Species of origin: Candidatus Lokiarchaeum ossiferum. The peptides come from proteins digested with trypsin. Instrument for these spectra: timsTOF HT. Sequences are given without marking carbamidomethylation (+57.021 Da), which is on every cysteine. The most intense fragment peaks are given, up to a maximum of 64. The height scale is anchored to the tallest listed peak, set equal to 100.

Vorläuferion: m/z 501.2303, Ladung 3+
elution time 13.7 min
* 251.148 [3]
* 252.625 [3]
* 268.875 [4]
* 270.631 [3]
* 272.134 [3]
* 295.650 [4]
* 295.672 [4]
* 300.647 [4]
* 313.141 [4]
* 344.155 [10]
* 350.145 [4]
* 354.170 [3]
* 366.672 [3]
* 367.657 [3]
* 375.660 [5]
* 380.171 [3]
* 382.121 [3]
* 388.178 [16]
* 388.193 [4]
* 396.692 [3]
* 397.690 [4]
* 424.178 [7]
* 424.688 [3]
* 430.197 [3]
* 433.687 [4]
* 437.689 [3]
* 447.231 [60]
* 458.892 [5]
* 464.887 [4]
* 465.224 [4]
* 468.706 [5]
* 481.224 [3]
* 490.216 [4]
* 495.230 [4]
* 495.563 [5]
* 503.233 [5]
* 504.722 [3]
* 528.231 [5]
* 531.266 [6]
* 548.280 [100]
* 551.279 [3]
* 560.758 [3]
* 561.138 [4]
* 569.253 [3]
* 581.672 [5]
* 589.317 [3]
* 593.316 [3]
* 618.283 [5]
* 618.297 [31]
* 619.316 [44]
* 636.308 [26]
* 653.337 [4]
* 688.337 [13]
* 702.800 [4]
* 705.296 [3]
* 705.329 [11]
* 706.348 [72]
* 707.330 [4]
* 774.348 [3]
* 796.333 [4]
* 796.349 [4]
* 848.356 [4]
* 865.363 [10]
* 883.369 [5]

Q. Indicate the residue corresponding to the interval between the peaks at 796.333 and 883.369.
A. Difference 87.036, in line with serine (S) (residue mass 87.032).

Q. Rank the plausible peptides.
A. LHGGPSSCSATGTNR
Estimated probability: 0.99

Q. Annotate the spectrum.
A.
mz,ion
447.231,y(4)
548.280,y(5)
619.316,y(6)
706.348,y(7)
433.687,y(8)++
569.253,y(11)++
251.148,b(2)
636.308,b(7)
796.333,b(8)
883.369,b(9)
528.231,b(11)++
272.134,y(2)-NH3
430.197,y(4)-NH3
688.337,y(7)-H2O
848.356,y(8)-H2O
424.688,y(8)-H2O++
531.266,b(6)-H2O
618.297,b(7)-H2O
865.363,b(9)-H2O
468.706,b(10)-H2O++
495.230,precursor-H2O+++
495.563,precursor-NH3+++

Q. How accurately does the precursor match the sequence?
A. The expected m/z is 501.2319, making the error -3.2 ppm.

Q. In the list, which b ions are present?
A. b2, b7, b8, b9 and b11.